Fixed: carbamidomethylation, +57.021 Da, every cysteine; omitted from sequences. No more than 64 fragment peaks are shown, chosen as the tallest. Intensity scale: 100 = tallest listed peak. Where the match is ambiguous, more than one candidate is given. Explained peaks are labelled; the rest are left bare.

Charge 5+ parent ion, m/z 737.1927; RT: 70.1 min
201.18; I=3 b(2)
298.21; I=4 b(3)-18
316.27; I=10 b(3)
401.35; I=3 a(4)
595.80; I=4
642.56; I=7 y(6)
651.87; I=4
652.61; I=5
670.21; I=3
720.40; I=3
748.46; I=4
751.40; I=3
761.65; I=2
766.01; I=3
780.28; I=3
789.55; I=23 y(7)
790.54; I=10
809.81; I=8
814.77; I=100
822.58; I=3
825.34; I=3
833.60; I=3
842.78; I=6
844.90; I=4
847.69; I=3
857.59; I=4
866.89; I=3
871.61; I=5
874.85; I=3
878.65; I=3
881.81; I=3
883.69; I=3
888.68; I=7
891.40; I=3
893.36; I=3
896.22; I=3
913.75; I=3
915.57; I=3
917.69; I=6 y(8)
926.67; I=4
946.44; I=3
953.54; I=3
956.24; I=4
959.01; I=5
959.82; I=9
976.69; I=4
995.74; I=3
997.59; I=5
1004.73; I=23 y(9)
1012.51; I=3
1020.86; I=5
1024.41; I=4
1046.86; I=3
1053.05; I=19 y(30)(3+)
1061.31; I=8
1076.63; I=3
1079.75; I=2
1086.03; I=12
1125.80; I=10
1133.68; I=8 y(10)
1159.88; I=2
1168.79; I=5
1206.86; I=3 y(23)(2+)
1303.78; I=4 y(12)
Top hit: ISDLPPANPDHIGGYRLATATFAGIESKFGLSLPR
Chance of being right: 0.90
Mods: none; Formula: C167H261N45O49; Calculated monoisotopic mass: 3680.9315 Da; Mass error: -1.2 ppm; Bond coverage: 10 of 34; From protein: Electrogenic aspartate/glutamate antiporter SLC25A12, mitochondrial isoform X1 (SLC25A12, A0ABM5ESI7)

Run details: The biological material was derived from Pogona vitticeps. Peptides were generated by digestion with trypsin. Data acquired on Orbitrap Fusion Lumos. Expect fragment mass errors of up to 0.5 m/z.